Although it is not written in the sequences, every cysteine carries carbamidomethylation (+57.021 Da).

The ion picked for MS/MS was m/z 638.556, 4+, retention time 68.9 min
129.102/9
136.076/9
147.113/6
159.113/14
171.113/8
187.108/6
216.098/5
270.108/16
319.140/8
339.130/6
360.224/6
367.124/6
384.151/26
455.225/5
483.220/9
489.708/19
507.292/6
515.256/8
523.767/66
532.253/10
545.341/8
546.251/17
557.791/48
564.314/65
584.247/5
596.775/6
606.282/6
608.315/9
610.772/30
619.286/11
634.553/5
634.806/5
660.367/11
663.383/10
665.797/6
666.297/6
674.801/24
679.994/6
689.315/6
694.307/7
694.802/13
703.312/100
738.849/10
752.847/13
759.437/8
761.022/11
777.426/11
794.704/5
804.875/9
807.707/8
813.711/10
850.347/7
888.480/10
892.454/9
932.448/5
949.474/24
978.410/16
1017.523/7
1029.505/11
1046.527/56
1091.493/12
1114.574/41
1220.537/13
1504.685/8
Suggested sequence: LGTNQSDKVDDYTPEEVDKIER
Assignment confidence: 0.90
Not ruled out: none
Explained intensity: 19%
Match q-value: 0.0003
From protein: Structural maintenance of chromosomes protein 4 (SMC4, Q12267)
Position in protein: 835-856
Taxon: Saccharomyces cerevisiae
Order not fixed by the main ion series: L1-G2, T3-Q5, S6-V9, D10-Y12, K19-R22
Peak annotations:
  557.791 y9++
  1114.574 y9+
  660.367 y5+
  888.480 y7+
  738.849 y12-NH3++
  608.315 y10++
  804.875 y13++
  136.076 Imm-Y
  545.341 y4+
  759.437 y6+
  171.113 b2+
  1017.523 y8+
  679.994 y17+++

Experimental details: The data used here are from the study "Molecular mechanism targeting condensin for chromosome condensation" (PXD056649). Species: Saccharomyces cerevisiae. Conditions of this sample: material: recombinant full-length Sgo1 with condensin holo-complex; treatment: BS3 crosslinking; extract: gel band, GluC then trypsin digest. Proteins were cut into peptides with trypsin. Mass spectrometer: Orbitrap Fusion Lumos.